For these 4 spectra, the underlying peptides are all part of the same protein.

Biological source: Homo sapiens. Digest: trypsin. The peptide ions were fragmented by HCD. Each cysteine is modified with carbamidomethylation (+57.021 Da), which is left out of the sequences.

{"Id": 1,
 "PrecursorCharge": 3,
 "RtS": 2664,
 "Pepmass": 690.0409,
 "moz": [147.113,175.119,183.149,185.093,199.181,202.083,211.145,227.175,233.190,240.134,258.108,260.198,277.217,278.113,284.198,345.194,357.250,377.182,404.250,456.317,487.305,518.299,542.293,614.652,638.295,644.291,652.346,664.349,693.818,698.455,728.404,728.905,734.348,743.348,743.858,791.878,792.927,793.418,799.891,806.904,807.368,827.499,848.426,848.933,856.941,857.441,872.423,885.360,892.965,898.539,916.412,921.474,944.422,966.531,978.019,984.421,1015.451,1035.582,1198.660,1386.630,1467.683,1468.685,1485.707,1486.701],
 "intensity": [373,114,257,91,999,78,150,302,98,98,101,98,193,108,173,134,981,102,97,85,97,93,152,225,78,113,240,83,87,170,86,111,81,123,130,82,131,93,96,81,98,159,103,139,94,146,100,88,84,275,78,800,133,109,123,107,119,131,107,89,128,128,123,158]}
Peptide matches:
- LLGAEEKEYHAEGGKVPIK: 99%
Fragment annotation:
m/z 147.113: y1
m/z 183.149: internal PI-CO
m/z 199.181: a2
m/z 211.145: internal PI
m/z 227.175: b2
m/z 258.108: internal GAE
m/z 260.198: y2
m/z 284.198: b3
m/z 357.250: y3
m/z 456.317: y4
m/z 518.299: y10^2
m/z 614.652: y17^3
m/z 652.346: y18^3
m/z 664.349: y12^2
m/z 698.455: y7
m/z 728.404: y13^2
m/z 728.905: y13^2 isotope
m/z 734.348: b14-NH3^2
m/z 792.927: y14^2
m/z 806.904: b15^2
m/z 827.499: y8
m/z 848.933: y15-NH3^2
m/z 857.441: y15^2
m/z 892.965: y16^2
m/z 898.539: y9
m/z 921.474: y17^2
m/z 978.019: y18^2
m/z 1035.582: y10
m/z 1198.660: y11
m/z 1467.683: b14-NH3
m/z 1468.685: b14-NH3 isotope

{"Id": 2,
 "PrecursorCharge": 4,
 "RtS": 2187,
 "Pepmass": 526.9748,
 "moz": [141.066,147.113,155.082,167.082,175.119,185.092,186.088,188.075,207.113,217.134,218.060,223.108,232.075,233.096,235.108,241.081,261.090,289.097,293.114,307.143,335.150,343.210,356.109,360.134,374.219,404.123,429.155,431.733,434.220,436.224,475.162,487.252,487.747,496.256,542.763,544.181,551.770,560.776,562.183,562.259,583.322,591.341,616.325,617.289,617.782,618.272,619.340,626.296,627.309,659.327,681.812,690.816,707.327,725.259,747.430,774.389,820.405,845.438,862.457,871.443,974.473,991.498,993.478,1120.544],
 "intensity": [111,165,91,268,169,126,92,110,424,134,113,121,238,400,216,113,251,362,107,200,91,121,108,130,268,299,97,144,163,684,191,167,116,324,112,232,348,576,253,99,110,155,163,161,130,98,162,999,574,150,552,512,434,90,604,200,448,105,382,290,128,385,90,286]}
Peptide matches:
- ACGADSYEMEEDGVRKCK: 99%
Fragment annotation:
m/z 147.113: y1
m/z 218.060: internal CG
m/z 232.075: b2
m/z 233.096: internal EM-CO
m/z 261.090: internal EM
m/z 289.097: b3
m/z 293.114: internal YE
m/z 307.143: y2
m/z 360.134: b4
m/z 374.219: y6^2
m/z 404.123: internal CGAD
m/z 431.733: y7^2
m/z 475.162: b5
m/z 487.252: y8-H2O^2
m/z 496.256: y8^2
m/z 544.181: b6-H2O
m/z 551.770: y9-H2O^2
m/z 560.776: y9^2
m/z 591.341: y4
m/z 617.289: y10-H2O^2
m/z 617.782: y10-NH3^2
m/z 626.296: y10^2
m/z 681.812: y11-H2O^2
m/z 690.816: y11^2
m/z 725.259: b7
m/z 747.430: y6
m/z 845.438: y7-NH3
m/z 862.457: y7
m/z 974.473: y8-NH3
m/z 991.498: y8
m/z 1120.544: y9

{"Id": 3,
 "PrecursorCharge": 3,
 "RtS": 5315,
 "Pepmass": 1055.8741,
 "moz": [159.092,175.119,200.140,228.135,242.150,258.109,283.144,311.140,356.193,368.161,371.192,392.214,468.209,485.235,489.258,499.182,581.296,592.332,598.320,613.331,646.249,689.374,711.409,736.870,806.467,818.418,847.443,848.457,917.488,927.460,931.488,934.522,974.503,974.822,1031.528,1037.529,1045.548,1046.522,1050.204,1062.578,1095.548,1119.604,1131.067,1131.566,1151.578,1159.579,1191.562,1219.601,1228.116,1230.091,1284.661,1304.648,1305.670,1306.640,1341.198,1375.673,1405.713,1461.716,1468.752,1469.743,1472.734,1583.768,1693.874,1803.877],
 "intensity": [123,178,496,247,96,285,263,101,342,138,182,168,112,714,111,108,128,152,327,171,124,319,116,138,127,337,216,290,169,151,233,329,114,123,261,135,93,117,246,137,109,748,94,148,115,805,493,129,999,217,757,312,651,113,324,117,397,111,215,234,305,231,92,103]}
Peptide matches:
- NLQEILHGAVRFSNNPALCNVESIQWR: 99%
Fragment annotation:
m/z 159.092: imm(W)
m/z 175.119: y1
m/z 200.140: a2
m/z 228.135: b2
m/z 242.150: internal LQ
m/z 258.109: internal QE
m/z 356.193: b3
m/z 371.192: internal LQE
m/z 468.209: b4-NH3
m/z 485.235: b4
m/z 489.258: y3
m/z 581.296: b5-NH3
m/z 598.320: b5
m/z 689.374: y5
m/z 711.409: b6
m/z 736.870: y12^2
m/z 818.418: y6
m/z 847.443: b15^2
m/z 848.457: b7
m/z 917.488: y7
m/z 931.488: b17^2
m/z 1031.528: y8
m/z 1050.204: precursor-NH3^3
m/z 1095.548: y18^2
m/z 1131.067: y19^2
m/z 1131.566: y19^2 isotope
m/z 1159.579: y20^2
m/z 1191.562: y9
m/z 1219.601: y21-NH3^2
m/z 1228.116: y21^2
m/z 1284.661: y22^2
m/z 1304.648: y10
m/z 1341.198: y23^2
m/z 1375.673: y11
m/z 1405.713: y24^2
m/z 1469.743: y25^2
m/z 1472.734: y12
m/z 1693.874: b15

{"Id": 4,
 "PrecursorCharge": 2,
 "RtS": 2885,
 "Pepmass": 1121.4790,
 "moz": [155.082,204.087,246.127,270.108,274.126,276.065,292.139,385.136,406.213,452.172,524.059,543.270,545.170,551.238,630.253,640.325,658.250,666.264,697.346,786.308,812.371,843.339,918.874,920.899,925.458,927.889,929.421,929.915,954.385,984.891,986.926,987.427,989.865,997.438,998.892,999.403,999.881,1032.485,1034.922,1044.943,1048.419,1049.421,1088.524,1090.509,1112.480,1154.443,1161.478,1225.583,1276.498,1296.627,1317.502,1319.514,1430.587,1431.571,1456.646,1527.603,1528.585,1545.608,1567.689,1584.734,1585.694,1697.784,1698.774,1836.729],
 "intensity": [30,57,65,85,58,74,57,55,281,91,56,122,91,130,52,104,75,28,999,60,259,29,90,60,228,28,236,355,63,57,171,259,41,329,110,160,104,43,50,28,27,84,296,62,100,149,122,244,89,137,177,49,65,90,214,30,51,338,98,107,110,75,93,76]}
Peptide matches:
- GPDN[Deamidated]CIQCAHYIDGPHCVK: 99%
Fragment annotation:
m/z 155.082: b2
m/z 270.108: b3
m/z 276.065: internal N[Deamidated]C
m/z 292.139: internal GPH
m/z 385.136: b4
m/z 406.213: y3
m/z 452.172: internal GPHC
m/z 543.270: y4
m/z 545.170: b5
m/z 630.253: a6
m/z 640.325: y5
m/z 658.250: b6
m/z 697.346: y6
m/z 786.308: b7
m/z 812.371: y7
m/z 918.874: b16^2
m/z 920.899: y15-NH3^2
m/z 925.458: y8
m/z 929.421: y15^2
m/z 929.915: y15^2 isotope
m/z 986.926: y16^2
m/z 987.427: y16^2 isotope
m/z 998.892: b17^2
m/z 1048.419: b18^2
m/z 1088.524: y9
m/z 1112.480: precursor-H2O^2
m/z 1154.443: b10
m/z 1225.583: y10
m/z 1296.627: y11
m/z 1317.502: b11
m/z 1430.587: b12
m/z 1456.646: y12
m/z 1527.603: b13-H2O
m/z 1528.585: b13-NH3
m/z 1545.608: b13
m/z 1567.689: y13-NH3
m/z 1697.784: y14
m/z 1698.774: y14 isotope
m/z 1836.729: b16

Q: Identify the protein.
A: Epidermal growth factor receptor (EGFR, P00533).

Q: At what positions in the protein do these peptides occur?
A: NLQEILHGAVRFSNNPALCNVESIQWR (139-165), ACGADSYEMEEDGVRKCK (310-327), GPDNCIQCAHYIDGPHCVK (575-593), LLGAEEKEYHAEGGKVPIK (861-879).

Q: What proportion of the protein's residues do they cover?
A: 83 of 1210 residues, which is 7%.